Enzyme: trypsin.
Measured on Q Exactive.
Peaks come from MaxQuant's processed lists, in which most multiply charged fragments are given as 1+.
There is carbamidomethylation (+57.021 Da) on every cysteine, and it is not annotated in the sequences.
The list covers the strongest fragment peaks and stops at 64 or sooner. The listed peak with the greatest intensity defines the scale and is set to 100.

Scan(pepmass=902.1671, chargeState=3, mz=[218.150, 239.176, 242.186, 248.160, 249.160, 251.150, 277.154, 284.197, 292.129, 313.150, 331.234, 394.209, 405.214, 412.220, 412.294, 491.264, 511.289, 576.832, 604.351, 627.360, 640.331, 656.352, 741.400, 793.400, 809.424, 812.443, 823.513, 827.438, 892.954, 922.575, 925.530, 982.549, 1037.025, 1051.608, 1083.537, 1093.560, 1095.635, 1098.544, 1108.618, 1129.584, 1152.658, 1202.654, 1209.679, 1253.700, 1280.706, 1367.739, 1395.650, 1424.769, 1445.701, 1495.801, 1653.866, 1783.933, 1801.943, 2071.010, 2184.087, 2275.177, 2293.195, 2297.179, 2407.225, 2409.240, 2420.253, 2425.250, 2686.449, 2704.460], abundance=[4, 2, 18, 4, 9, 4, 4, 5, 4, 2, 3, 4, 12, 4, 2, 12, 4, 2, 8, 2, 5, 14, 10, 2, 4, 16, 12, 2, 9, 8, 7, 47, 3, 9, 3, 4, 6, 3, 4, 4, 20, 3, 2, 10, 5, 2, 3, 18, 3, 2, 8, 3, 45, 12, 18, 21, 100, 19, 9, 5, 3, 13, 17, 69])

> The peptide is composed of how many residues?
28 residues in total.

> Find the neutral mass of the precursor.
2703.479 Da, from (m/z − 1.00728) × 3.

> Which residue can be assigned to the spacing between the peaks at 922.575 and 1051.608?
The interval measures 129.033 and matches glutamate (E), residue mass 129.043.

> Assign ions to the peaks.
218.15 (y2 +AK), 331.23 (y3 +L), 491.26 (y4 +C), 604.35 (y5 +I), 741.40 (y6 +H), 812.44 (y7 +A), 925.53 (y8 +L), 982.55 (y9 +G), 1095.64 (y10 +I), 1152.66 (y11 +G), 576.83 (y11²⁺), 1253.70 (y12 +T), 627.36 (y12²⁺), 1367.74 (y13 +N), 1424.77 (y14 +G), 1495.80 (y15 +A), 1653.87 (y17 +GT), 827.44 (y17²⁺), 2293.20 (y24), 284.20 (b3 +GLL), 412.29 (b4 +K), 823.51 (b9), 922.58 (b10 +V), 1051.61 (b11 +E), 1108.62 (b12 +G), 1209.68 (b13 +T), 1280.71 (b14 +A), 2275.18 (y24-H2O), 1202.65 (y25-NH3²⁺), 242.19 (int LK), 251.15 (int HI), 313.15 (int PGGT), 412.22 (int PGGTV), 511.29 (int PGGTVV)

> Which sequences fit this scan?
  GLLKPGGTVVEGTAGNTGIGLAHICLAK (confidence 0.99)